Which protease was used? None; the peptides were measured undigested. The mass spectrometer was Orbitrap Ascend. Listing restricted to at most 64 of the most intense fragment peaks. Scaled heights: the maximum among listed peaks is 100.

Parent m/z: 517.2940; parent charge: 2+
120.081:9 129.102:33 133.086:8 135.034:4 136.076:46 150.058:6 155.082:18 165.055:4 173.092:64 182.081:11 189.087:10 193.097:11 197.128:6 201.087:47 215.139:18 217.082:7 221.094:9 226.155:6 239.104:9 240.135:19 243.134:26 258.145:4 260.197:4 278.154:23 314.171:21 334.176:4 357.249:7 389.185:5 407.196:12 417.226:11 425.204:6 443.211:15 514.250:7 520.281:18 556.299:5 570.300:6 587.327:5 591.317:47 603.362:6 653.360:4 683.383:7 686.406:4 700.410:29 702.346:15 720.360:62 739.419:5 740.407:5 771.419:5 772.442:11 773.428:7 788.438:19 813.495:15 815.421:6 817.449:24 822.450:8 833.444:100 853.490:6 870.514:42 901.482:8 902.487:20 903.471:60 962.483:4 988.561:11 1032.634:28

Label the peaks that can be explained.
587.327 [y5] | 700.410 [y6] | 813.495 [y7] | 870.514 [y8] | 221.094 [b2] | 334.176 [b3] | 603.362 [b5] | 788.438 [b7] | 902.487 [b8] | 570.300 [y5-NH3] | 683.383 [y6-NH3] | 853.490 [y8-NH3] | 771.419 [b7-NH3] | 193.097 [a2] | 136.076 [immonium Y]

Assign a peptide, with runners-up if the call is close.
YGLLRANNL (almost certain)